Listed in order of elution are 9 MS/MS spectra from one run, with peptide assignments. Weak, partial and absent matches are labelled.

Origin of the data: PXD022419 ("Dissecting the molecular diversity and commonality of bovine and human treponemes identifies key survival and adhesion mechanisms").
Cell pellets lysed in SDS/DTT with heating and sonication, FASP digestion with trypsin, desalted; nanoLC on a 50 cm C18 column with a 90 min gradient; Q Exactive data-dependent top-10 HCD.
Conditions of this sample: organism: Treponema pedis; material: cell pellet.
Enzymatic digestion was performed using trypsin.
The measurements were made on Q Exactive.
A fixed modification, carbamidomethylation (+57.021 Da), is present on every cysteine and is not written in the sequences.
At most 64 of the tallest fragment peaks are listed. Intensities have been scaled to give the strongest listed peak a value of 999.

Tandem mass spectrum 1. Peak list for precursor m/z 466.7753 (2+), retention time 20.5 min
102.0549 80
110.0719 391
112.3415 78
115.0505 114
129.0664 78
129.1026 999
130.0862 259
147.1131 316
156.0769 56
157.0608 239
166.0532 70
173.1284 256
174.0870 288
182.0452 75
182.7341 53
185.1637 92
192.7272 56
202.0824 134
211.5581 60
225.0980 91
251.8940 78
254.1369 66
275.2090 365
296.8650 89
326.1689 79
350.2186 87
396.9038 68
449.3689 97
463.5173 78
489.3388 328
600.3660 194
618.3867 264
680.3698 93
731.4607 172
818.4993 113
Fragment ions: immonium E (102.0549) | y1-H2O (129.1026) | y1-NH3 (130.0862) | y1 (147.1131) | a2 (174.0870) | b2 (202.0824) | y2 (275.2090) | y4 (489.3388) | y5-H2O (600.3660) | y5 (618.3867) | y6 (731.4607) | y7 (818.4993)
ID: NSLETIKK [high, 99%]
Modified residues: none
Monoisotopic mass: 931.5338 Da
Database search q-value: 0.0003
Order not shown by the fragments: T5-I6

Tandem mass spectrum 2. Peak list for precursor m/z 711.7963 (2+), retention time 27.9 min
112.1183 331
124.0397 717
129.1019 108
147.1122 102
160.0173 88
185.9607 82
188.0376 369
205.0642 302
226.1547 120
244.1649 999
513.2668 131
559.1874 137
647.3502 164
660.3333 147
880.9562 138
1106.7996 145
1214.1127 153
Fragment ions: y1-H2O (129.1019) | y1 (147.1122) | b2 (205.0642) | y2-H2O (226.1547) | y2 (244.1649) | y5 (513.2668) | y6 (660.3333)
ID: GM[Oxidation]EGENEFGPDPK [fairly high, 90%]
Modified residues: oxidation on M2
Monoisotopic mass: 1421.5769 Da
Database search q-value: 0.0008
Order not shown by the fragments: G1-M2, E3-E7, G9-D11

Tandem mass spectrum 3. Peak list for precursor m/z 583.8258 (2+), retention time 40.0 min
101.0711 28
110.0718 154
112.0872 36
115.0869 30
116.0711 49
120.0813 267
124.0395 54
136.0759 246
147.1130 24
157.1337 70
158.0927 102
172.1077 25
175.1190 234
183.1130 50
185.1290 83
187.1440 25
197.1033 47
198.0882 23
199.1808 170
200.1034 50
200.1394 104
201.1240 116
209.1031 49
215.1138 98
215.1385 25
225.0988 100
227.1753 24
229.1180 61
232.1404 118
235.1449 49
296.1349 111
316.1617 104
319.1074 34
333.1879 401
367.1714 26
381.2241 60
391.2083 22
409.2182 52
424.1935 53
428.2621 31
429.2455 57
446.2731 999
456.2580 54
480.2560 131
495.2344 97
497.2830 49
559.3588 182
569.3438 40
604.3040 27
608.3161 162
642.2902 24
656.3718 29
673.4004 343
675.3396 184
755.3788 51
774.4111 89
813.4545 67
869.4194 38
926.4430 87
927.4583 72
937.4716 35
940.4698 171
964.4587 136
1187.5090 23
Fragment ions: immonium F (120.0813) | y1 (147.1130) | a2 (199.1808) | b2 (227.1753) | y9 (940.4698)
ID: LLSSNASFSIK [low, 45%]
Likely co-fragmented peptide: IASHAQFNGM[Oxidation]NLLTGR, 3+, precursor 582.63. Ions: y1 (175.1190) | b2 (185.1290) | y2 (232.1404) | y3 (333.1879) | b4 (409.2182) | y4 (446.2731) | b5 (480.2560) | y5 (559.3588) | b6 (608.3161) | y6 (673.4004) | b7 (755.3788) | b9 (926.4430)

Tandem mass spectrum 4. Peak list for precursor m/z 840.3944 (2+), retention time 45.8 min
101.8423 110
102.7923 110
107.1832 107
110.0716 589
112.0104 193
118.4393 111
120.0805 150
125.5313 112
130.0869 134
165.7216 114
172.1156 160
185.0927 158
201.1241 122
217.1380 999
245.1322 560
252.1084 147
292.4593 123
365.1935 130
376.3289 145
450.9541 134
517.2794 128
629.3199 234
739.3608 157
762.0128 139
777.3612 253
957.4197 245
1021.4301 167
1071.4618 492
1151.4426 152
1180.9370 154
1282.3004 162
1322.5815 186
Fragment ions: immonium H (110.0716) | immonium F (120.0805) | a2 (217.1380) | b2 (245.1322) | internal-NH (252.1084) | internal-INH (365.1935) | y6 (739.3608) | y8 (957.4197) | y9 (1071.4618) | y11 (1322.5815)
ID: MIINHNMSAM[Oxidation]FAQR [medium, 80%] / MIINHNM[Oxidation]SAMFAQR [very low, 5%]

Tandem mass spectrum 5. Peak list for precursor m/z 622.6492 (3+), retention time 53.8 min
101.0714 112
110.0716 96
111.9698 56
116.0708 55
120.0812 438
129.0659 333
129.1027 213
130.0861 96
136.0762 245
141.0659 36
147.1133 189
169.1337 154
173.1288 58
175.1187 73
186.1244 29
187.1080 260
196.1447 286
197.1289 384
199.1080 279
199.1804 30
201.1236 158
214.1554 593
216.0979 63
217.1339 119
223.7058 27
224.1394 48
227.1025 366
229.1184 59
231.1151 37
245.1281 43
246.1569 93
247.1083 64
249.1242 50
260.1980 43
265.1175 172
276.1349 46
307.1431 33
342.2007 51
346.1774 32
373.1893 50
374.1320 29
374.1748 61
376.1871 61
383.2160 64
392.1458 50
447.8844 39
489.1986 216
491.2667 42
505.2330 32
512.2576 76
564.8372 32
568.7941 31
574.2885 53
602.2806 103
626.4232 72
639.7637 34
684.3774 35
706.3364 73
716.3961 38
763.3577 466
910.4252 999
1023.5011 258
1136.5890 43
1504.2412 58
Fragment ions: a1 (101.0714) | immonium H (110.0716) | immonium F (120.0812) | y1 (175.1187) | internal-PE-CO (199.1080) | internal-DL-CO (201.1236) | a2 (214.1554) | b2-H2O (224.1394) | internal-PE (227.1025) | internal-DL (229.1184) | y2 (246.1569) | internal-DLI (342.2007) | internal-EFD-H2O (374.1320) | internal-FDL (376.1871) | y3 (383.2160) | internal-EFD (392.1458) | internal-PEFD (489.1986) | y4 (512.2576) | y10(2+) (568.7941) | internal-PEFDL (602.2806) | y6 (706.3364) | y7 (763.3577) | y8 (910.4252) | y9 (1023.5011) | y10 (1136.5890)
ID: QIPEFDLIFGGHEHAR [high, 99%]
Modified residues: none
Monoisotopic mass: 1864.9220 Da
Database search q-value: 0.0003
Order not shown by the fragments: Q1-D6, G11-H12

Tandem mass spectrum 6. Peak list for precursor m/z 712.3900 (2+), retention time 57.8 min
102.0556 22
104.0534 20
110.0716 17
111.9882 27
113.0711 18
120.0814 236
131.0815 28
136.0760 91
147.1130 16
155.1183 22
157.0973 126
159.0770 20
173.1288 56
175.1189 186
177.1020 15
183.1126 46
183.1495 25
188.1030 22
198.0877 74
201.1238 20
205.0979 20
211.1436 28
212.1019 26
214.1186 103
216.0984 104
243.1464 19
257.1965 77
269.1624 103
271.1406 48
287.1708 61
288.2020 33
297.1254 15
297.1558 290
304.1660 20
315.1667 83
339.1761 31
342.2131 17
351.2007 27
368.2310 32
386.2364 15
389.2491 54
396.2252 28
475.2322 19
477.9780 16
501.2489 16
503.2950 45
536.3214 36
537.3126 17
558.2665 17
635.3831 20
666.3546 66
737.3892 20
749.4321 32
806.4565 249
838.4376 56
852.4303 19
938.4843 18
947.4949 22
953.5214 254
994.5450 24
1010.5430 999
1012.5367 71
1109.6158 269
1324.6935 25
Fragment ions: immonium F (120.0814) | internal-GT-CO (131.0815) | b2 (157.0973) | internal-GT (159.0770) | internal-TV-CO (173.1288) | y1 (175.1189) | internal-GF-CO (177.1020) | internal-TV-H2O (183.1126) | internal-GGT-H2O (198.0877) | internal-TV (201.1238) | internal-GF (205.0979) | b3 (214.1186) | internal-GGT (216.0984) | internal-GNV (271.1406) | a4 (287.1708) | y2 (288.2020) | b4-H2O (297.1558) | internal-VGF (304.1660) | b4 (315.1667) | y3 (389.2491) | b5-H2O (396.2252) | y4 (536.3214) | y5 (635.3831) | y6 (749.4321) | y7 (806.4565) | y8 (953.5214) | y9 (1010.5430) | y10 (1109.6158) | y13 (1324.6935)
ID: VGGTVGFGNVFTLR [high, 99%]
Modified residues: none
Monoisotopic mass: 1422.7619 Da
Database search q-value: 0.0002
Order not shown by the fragments: none

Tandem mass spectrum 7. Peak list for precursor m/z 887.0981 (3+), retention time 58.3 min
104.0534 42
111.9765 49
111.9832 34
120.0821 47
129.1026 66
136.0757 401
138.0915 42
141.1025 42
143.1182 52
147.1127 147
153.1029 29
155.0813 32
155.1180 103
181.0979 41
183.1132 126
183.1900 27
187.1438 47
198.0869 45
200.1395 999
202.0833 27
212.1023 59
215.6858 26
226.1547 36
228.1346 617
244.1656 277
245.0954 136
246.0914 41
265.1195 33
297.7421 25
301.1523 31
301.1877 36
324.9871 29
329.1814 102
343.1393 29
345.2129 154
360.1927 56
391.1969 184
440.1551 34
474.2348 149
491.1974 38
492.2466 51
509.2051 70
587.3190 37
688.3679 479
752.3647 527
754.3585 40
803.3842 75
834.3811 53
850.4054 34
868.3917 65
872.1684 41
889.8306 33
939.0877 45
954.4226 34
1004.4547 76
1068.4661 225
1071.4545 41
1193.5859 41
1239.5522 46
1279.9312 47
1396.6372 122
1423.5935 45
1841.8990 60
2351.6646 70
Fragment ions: immonium M (104.0534) | y1-H2O (129.1026) | immonium Y (136.0757) | y1 (147.1127) | a2 (200.1395) | internal-NS (202.0833) | y2-H2O (226.1547) | b2 (228.1346) | y2 (244.1656) | internal-PM[Oxidation] (245.0954) | internal-NM (246.0914) | internal-YT (265.1195) | internal-GATA (301.1523) | internal-TIN (329.1814) | y3 (345.2129) | b3 (391.1969) | b4-H2O (474.2348) | b4 (492.2466) | internal-PM[Oxidation]YT (509.2051) | b5-H2O (587.3190) | y6-CH4SO (688.3679) | y6 (752.3647) | b7 (850.4054) | y8 (954.4226) | y9 (1068.4661) | y13 (1396.6372)
ID: NLYTINMGATAIGTGINSDPM[Oxidation]YTPK [fairly high, 90%]
Modified residues: oxidation on M21
Monoisotopic mass: 2658.2669 Da
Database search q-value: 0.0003
Order not shown by the fragments: N1-L2, I5-M7, G8-I12, G13-I16, S18-D19, P20-Y22

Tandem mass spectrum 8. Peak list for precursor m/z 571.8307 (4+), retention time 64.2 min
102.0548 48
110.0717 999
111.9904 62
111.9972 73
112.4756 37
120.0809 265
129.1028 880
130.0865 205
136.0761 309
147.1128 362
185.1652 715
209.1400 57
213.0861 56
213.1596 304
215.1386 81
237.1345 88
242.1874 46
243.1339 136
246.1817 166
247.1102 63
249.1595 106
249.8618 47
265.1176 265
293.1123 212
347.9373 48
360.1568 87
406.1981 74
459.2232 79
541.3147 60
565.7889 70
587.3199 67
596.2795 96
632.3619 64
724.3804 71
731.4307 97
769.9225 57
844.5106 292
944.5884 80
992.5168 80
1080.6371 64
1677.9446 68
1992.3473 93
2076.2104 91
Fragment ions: immonium E (102.0548) | immonium H (110.0717) | immonium F (120.0809) | y1-H2O (129.1028) | y1-NH3 (130.0865) | immonium Y (136.0761) | y1 (147.1128) | a2 (185.1652) | internal-VH-CO (209.1400) | internal-PD (213.0861) | b2 (213.1596) | internal-TI (215.1386) | internal-VH (237.1345) | internal-IK (242.1874) | internal-LE (243.1339) | y2 (246.1817) | internal-EY-CO (265.1176) | internal-EY (293.1123) | internal-PDF (360.1568) | internal-LEY (406.1981) | internal-PDFV (459.2232) | internal-PDFVH (596.2795) | y6 (632.3619) | y7 (731.4307) | y8 (844.5106) | y10 (1080.6371)
ID: VLEYIKPDFVHVLVDGTIVK [fairly high, 90%]
Modified residues: none
Monoisotopic mass: 2283.2879 Da
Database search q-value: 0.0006
Order not shown by the fragments: V1-L2, E3-V10, H11-V12, D15-I18

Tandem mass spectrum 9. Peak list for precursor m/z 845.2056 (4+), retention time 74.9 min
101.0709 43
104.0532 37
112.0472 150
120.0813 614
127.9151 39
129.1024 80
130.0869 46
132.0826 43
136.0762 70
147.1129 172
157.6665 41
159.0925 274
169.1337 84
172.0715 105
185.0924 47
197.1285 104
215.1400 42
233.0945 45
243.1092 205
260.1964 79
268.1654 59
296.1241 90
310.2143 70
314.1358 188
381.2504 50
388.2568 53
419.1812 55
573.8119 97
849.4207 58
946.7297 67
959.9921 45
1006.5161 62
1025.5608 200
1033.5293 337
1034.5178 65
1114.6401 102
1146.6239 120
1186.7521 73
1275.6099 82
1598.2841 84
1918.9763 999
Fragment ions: immonium Q (101.0709) | immonium M (104.0532) | y1-H2O (129.1024) | y1-NH3 (130.0869) | immonium Y (136.0762) | y1 (147.1129) | internal-PV-CO (169.1337) | internal-PS (185.0924) | internal-PV (197.1285) | internal-LT (215.1400) | b2 (233.0945) | y2 (260.1964) | internal-PSE-H2O (296.1241) | internal-PVI (310.2143) | internal-PSE (314.1358) | internal-PVIA (381.2504) | y4 (388.2568) | b10(2+) (573.8119) | b7 (849.4207) | y18(2+) (959.9921) | b9 (1033.5293) | y11 (1114.6401) | b10 (1146.6239) | y18 (1918.9763)
ID: MTEYKPVIAILTVPSEYAQEAADKLVEAGIK [fairly high, 90%]
Modified residues: none
Monoisotopic mass: 3376.7840 Da
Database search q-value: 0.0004
Order not shown by the fragments: M1-T2, E3-V7, I8-A9, L11-V13, P14-E20, A21-E27, A28-G29